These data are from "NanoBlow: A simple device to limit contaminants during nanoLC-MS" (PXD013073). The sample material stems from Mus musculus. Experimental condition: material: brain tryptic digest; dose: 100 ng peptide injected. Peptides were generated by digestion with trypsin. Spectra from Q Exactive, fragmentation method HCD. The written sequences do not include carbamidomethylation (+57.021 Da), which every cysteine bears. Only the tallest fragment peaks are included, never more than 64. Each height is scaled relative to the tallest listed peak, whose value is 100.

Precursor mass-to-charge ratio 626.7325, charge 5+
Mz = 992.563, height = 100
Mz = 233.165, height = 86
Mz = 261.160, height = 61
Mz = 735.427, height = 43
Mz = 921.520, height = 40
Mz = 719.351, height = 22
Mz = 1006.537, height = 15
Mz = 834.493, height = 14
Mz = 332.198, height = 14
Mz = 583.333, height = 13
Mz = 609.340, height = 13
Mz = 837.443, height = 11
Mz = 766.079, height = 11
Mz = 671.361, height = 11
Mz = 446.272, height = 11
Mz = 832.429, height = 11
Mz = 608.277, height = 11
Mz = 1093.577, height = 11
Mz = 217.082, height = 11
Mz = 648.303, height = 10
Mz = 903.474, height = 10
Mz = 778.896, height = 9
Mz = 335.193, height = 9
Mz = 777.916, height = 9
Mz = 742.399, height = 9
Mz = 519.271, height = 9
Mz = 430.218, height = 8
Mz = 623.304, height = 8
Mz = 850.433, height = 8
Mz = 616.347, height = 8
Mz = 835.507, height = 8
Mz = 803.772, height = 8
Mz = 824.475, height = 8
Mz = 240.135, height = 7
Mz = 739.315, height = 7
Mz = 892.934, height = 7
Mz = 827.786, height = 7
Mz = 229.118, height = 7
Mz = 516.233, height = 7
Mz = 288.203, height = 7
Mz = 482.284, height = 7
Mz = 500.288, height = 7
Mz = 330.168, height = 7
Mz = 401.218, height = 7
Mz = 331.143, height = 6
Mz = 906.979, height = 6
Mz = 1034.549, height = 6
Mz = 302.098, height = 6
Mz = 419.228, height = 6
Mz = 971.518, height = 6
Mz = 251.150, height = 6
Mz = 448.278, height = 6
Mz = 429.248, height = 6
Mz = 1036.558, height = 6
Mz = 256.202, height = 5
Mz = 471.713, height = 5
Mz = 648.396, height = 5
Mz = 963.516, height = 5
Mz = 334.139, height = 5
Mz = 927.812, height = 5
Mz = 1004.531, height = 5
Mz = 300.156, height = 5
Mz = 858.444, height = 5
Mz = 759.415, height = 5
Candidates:
- SIFGEDALANVSIEKPVHQGPDAAVTGHIR isolated at M+1 (confidence 0.80)
- SIFGEDALAN[Deamidated]VSIEKPVHQGPDAAVTGHIR (confidence 0.05)
- anything else (confidence 0.15)
The 1 Da shift has two readings: isotope or deamidation.
Source protein: Coatomer subunit beta (Copb1, Q9JIF7)
Position in protein: 899-928
Species: Mus musculus
Precursor neutral mass: 3128.626 Da (M+1 peak)
What each peak is (best match): 288.20 -> y2 | 482.28 -> y4 | 583.33 -> y5 | 824.48 -> y8 | 1036.56 -> y10 | 1093.58 -> y11 | 777.92 -> y15 2+ | 1006.54 -> y19 2+ | 671.36 -> y19 3+ | 742.40 -> y21 3+ | 766.08 -> y22 3+ | 803.77 -> y23 3+ | 927.81 -> y27 3+ | 735.43 -> y7-H2O | 778.90 -> b15-H2O 2+ | 300.16 -> int(DAL) | 302.10 -> int(GED) | 330.17 -> int(SIE) | 334.14 -> int(FGE) | 519.27 -> int(PVHQG)